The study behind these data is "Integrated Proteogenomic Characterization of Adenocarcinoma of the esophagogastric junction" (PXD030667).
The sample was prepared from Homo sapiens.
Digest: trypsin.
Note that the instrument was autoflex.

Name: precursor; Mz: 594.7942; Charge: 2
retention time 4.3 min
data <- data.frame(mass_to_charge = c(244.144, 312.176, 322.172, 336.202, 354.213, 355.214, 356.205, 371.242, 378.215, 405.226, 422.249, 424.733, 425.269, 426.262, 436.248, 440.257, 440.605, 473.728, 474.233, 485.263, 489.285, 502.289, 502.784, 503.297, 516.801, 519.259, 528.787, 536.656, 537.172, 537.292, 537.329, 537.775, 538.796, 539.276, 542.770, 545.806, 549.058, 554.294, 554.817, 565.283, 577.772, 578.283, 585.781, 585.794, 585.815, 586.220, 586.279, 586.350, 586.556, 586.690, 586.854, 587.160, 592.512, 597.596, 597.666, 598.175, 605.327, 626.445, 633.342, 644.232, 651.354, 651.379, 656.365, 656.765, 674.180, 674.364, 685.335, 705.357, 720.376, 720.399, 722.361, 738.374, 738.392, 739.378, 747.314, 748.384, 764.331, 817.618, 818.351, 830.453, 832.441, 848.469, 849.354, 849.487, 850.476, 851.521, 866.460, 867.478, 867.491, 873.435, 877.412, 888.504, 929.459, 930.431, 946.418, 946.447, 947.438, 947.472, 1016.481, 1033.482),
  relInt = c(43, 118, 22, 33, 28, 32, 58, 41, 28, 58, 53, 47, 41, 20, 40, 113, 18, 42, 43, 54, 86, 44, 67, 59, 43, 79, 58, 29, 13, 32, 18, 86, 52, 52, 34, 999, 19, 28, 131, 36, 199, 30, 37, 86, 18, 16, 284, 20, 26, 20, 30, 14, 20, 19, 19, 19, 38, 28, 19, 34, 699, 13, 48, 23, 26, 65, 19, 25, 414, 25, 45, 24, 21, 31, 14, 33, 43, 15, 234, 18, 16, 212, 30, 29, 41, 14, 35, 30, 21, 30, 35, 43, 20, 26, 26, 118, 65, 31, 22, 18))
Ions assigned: y2 at 312.18; b3-NH3 at 354.21; b3 at 371.24; y7-H3PO4++ at 424.73; b4-H3PO4 at 440.26; y7++ at 473.73; y7++ M+1 at 474.23; y8++ at 537.78; precursor-H3PO4++ at 545.81; precursor-H2O++ at 585.79; precursor-NH3++ at 586.28; y5-H2O at 633.34; y5 at 651.35; y6-H3PO4 at 720.38; b6-NH3 at 747.31; b6 at 764.33; y6 at 818.35; y7-H3PO4 at 848.47; b7 at 877.41; y7 at 946.45
Proposed peptides:
* NKKS(ph)PEIHR [0.99]
Modifications: phosphorylation on S4
Molecular formula: C47H82N17O17P
Monoisotopic mass: 1187.5812 Da
Precursor error: -6.2 ppm
Bond coverage: 6 of 8
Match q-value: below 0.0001
Species: Homo sapiens
Observed mass: 1187.574 Da
Order not fixed by the main ion series: P5-E6, H8-R9